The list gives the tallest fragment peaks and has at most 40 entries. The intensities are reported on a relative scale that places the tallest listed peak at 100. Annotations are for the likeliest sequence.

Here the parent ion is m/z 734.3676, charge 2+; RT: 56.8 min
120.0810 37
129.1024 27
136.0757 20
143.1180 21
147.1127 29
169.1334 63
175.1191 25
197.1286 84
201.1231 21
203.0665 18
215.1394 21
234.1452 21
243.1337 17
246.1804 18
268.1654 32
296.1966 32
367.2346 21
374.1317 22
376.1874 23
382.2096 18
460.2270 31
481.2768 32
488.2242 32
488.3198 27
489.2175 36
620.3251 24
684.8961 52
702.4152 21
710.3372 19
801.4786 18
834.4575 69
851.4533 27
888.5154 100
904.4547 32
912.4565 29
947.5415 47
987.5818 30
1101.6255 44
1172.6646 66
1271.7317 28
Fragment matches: 147.1127 -> y1, 234.1452 -> y2, 620.3251 -> y6, 834.4575 -> y8, 947.5415 -> y9, 203.0665 -> b2, 374.1317 -> b4, 129.1024 -> y1-H2O, 120.0810 -> Imm-F
Peptide candidates:
  SDGNFLTLSDAISK, probability 0.99
Mods: none; Chemical formula: C63H102N16O24; Calculated mass: 1466.7253 Da; Backbone bonds with an ion: 7 of 13; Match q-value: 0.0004; Protein: leucine--tRNA ligase (PSYICH_LOCUS138, A0A9P0G3V0); Observed mass: 1466.721 Da
Probably mixed in: VPVANVSVVDLTVR, charge 2, m/z 734.43; its peaks: 175.1191 -> y1, 197.1286 -> b2, 296.1966 -> b3, 367.2346 -> b4, 481.2768 -> b5, 488.3198 -> y4, 702.4152 -> y6, 801.4786 -> y7, 888.5154 -> y8, 987.5818 -> y9, 1101.6255 -> y10, 1172.6646 -> y11, 1271.7317 -> y12

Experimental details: The sample originates from Psylliodes chrysocephalus. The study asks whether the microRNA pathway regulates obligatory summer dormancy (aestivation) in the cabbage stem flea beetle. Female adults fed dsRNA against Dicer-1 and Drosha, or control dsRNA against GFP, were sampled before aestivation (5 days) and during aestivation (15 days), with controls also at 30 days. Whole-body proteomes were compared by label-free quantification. Experimental condition: material: whole body, adult females (pool of 4). Cleaved with trypsin. Instrument = Q Exactive; fragmentation = HCD.